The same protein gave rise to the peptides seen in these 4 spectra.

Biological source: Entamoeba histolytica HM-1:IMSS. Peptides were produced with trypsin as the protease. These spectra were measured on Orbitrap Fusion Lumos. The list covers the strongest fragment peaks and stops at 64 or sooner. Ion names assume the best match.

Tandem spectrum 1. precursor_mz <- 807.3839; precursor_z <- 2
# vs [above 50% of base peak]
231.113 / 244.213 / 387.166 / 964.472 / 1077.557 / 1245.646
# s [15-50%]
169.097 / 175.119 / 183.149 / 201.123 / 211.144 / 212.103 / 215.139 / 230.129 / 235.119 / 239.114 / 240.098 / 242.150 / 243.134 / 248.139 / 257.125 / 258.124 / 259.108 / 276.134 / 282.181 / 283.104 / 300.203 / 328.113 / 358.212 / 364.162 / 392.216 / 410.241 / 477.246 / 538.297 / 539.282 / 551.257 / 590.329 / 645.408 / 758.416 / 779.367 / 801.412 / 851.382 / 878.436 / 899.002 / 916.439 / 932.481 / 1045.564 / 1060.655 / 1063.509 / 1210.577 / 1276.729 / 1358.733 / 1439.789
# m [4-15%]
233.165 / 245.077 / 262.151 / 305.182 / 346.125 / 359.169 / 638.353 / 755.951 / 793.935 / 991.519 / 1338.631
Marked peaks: y2-NH3 = 201.123 | a2 = 248.139 | b2-H2O = 258.124 | b2-NH3 = 259.108 | b2 = 276.134 | y3 = 305.182 | b3-NH3 = 387.166 | y4 = 392.216 | y5 = 539.282 | b4 = 551.257 | y6 = 638.353 | y7 = 801.412 | y8 = 916.439 | y9 = 1063.509 | y10 = 1210.577 | y11 = 1338.631
Proposed sequence: QFQFFDYVFSSAK (confidence 99%)

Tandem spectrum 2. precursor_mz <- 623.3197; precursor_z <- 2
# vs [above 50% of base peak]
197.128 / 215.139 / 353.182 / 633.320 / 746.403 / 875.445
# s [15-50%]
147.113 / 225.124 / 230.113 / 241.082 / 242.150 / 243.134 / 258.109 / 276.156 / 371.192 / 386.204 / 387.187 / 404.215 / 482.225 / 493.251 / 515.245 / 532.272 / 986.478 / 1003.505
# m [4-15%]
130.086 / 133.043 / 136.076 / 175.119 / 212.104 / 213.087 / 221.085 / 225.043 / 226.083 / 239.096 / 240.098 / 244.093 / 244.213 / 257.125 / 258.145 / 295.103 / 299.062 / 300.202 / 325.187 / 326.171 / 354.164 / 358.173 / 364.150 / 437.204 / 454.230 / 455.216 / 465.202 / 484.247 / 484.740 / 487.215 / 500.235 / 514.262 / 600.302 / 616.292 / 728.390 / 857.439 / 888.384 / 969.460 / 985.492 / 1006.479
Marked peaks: y1-NH3 = 130.086 | y1 = 147.113 | internal TQ-H2O = 212.104 | a2 = 215.139 | b2-H2O = 225.124 | internal TQ = 230.113 | internal QE-H2O = 240.098 | internal LQ = 242.150 | b2 = 243.134 | internal QQ = 257.125 | internal QE = 258.109 | y2-H2O = 258.145 | y2 = 276.156 | b3-H2O = 353.182 | b3-NH3 = 354.164 | internal TQQ = 358.173 | b3 = 371.192 | y3-H2O = 386.204 | y3-NH3 = 387.187 | y3 = 404.215 | b4-H2O = 482.225 | internal TQQE = 487.215 | y8-H2O 2+ = 493.251 | b4 = 500.235 | y4-H2O = 514.262 | y4-NH3 = 515.245 | y4 = 532.272 | y5-NH3 = 616.292 | y5 = 633.320 | y6-H2O = 728.390 | y6 = 746.403 | y7-H2O = 857.439 | y7 = 875.445 | y8-H2O = 985.492 | y8-NH3 = 986.478 | y8 = 1003.505
Proposed sequence: ELQELTQQEK (confidence 99%)

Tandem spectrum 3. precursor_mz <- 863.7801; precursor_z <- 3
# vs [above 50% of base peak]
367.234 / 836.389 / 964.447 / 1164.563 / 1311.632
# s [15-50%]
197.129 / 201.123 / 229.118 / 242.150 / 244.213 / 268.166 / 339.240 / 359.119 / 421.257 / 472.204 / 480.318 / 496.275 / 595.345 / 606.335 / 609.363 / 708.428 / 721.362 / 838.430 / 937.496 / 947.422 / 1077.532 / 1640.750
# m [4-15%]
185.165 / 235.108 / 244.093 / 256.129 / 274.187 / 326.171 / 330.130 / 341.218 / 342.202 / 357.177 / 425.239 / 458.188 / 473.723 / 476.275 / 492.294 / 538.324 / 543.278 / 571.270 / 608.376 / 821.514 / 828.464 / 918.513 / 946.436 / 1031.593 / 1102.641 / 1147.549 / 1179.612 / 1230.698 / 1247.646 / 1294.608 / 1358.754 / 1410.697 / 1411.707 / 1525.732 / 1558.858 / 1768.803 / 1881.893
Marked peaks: internal PV = 197.129 | a2 = 201.123 | b2 = 229.118 | internal FS = 235.108 | internal IQ = 242.150 | internal QD = 244.093 | internal PVA = 268.166 | y2 = 274.187 | internal DIP = 326.171 | internal DDV = 330.130 | internal VIQ = 341.218 | b3 = 342.202 | internal IQD = 357.177 | internal QDD = 359.119 | internal PVAV = 367.234 | y3 = 421.257 | internal DIPV = 425.239 | internal QDDV = 458.188 | internal IQDD = 472.204 | y8-H2O 2+ = 473.723 | internal PVAVI = 480.318 | y4 = 492.294 | b5 = 538.324 | y5 = 606.335 | internal PVAVIQ = 608.376 | b6 = 609.363 | b7 = 708.428 | y6 = 721.362 | b8 = 821.514 | y7 = 836.389 | y8-H2O = 946.436 | y8-NH3 = 947.422 | y8 = 964.447 | y9 = 1077.532 | y10 = 1164.563 | y11-NH3 = 1294.608 | y11 = 1311.632 | y12 = 1410.697 | y12 M+1 = 1411.707 | y13 = 1525.732 | y14 = 1640.750 | y15 = 1768.803 | y16 = 1881.893
Proposed sequence: IDIPVAVIQDDVFSLQDDNAFVR (confidence 99%)

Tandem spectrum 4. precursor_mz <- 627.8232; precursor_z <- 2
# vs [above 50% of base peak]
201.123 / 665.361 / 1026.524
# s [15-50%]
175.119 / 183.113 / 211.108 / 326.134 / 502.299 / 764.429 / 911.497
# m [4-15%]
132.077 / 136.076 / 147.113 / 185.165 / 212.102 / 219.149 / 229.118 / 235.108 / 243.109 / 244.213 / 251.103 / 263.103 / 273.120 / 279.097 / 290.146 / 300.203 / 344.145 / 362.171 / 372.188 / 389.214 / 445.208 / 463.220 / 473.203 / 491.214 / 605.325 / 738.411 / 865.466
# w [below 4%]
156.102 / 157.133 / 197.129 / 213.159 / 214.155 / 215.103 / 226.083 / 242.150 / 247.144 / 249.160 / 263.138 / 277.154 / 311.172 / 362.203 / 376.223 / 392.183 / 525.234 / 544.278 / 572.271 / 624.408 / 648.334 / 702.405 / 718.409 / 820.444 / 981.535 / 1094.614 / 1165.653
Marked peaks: immonium Y = 136.076 | y1 = 175.119 | internal IV-CO = 185.165 | a2 = 201.123 | b2-H2O = 211.108 | internal IV = 213.159 | internal VD = 215.103 | internal FV-CO = 219.149 | b2 = 229.118 | internal DF-CO = 235.108 | internal FV = 247.144 | internal YI-CO = 249.160 | internal DF = 263.103 | internal VY = 263.138 | y2-NH3 = 273.120 | internal YI = 277.154 | y2 = 290.146 | b3-H2O = 326.134 | b3 = 344.145 | internal VDF = 362.171 | y3-NH3 = 372.188 | internal VYI = 376.223 | y3 = 389.214 | a4 = 463.220 | b4-H2O = 473.203 | b4 = 491.214 | y4 = 502.299 | internal DFVY = 525.234 | b5-H2O = 572.271 | y5-NH3 = 648.334 | y5 = 665.361 | y6 = 764.429 | y7 = 911.497 | y8 = 1026.524
Proposed sequence: EVDFVYIVDR (confidence 99%)

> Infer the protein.
Vacular protein sorting 33A, putative (EHI_135210, C4M107).

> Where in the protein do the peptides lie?
IDIPVAVIQDDVFSLQDDNAFVR (518-540), EVDFVYIVDR (596-605), ELQELTQQEK (699-708), QFQFFDYVFSSAK (753-765).

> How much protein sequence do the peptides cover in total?
The covered part amounts to 56 of 995 residues (6%).